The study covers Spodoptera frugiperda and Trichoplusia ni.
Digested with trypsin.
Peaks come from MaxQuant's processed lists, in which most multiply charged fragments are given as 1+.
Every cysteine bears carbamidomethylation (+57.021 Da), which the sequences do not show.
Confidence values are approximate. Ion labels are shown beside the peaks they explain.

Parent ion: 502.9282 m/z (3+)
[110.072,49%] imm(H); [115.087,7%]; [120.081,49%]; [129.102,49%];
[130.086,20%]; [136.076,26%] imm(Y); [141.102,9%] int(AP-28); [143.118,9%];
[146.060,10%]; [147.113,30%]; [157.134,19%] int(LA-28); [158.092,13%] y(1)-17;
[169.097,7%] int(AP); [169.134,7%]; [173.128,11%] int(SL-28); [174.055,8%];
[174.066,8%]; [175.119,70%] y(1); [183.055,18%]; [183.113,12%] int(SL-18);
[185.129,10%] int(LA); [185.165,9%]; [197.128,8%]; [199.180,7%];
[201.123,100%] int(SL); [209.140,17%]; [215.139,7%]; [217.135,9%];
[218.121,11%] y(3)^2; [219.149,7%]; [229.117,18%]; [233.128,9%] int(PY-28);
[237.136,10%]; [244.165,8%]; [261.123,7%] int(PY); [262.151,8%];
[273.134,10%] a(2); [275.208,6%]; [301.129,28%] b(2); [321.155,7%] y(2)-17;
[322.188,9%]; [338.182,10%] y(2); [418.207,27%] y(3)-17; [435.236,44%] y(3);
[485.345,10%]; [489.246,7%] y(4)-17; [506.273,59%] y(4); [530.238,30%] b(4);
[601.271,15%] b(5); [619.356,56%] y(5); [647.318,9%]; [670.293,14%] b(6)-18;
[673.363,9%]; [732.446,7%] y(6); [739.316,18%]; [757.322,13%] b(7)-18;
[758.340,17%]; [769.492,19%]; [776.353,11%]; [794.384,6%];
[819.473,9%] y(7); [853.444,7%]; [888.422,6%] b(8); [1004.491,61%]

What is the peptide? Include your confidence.
1. HYTQASSLLAPYR	99%

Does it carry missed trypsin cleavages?
No.

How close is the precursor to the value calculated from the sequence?
The expected m/z is 502.9282, making the error +0.1 ppm.

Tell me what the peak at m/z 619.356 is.
Ion: y(5). m/z: 619.356. Corresponds to the last 5 residues (LAPYR), charge 1+.

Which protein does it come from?
Uncharacterized protein CG7065 isoform X1 (LOC118262423, A0A9R0CUE5, Spodoptera frugiperda), residues 214 to 226.